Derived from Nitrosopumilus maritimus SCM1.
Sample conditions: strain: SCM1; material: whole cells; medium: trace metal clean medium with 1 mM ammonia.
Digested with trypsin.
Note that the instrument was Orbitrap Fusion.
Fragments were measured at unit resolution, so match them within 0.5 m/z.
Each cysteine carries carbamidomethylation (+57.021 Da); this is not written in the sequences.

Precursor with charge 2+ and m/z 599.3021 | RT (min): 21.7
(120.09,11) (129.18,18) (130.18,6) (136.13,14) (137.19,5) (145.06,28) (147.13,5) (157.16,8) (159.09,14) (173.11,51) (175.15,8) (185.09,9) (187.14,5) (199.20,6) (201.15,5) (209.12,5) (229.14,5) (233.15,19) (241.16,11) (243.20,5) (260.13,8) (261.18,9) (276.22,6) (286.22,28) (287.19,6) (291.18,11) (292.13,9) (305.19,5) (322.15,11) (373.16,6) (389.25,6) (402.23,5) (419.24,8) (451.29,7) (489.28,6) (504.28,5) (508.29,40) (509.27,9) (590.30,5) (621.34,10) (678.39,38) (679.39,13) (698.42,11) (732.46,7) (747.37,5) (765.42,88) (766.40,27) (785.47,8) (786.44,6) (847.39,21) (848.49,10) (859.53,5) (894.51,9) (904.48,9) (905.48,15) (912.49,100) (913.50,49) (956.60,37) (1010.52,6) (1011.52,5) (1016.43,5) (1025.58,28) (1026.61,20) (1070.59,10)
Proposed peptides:
- TAIFSGIGCSGK (near certain, 99%)
Monoisotopic mass: 1196.5860 Da | Mass error: +3.1 ppm | Explained intensity: 62% | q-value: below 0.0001 | Species: Nitrosopumilus maritimus | Measured neutral mass: 1196.590 Da | Residues the ladder does not order: T1-A2, S10-G11
Assigned peaks: 147.13 -> y1; 291.18 -> y3; 451.29 -> y4; 508.29 -> y5; 621.34 -> y6; 678.39 -> y7; 765.42 -> y8; 912.49 -> y9; 1025.58 -> y10; 173.11 -> b2; 286.22 -> b3; 129.18 -> y1-H2O; 187.14 -> y2-NH3; 894.51 -> y9-H2O; 145.06 -> a2; 590.30 -> precursor-H2O++; 120.09 -> F immonium; 509.27 -> y5 13C; 679.39 -> y7 13C; 766.40 -> y8 13C; 913.50 -> y9 13C; 1026.61 -> y10 13C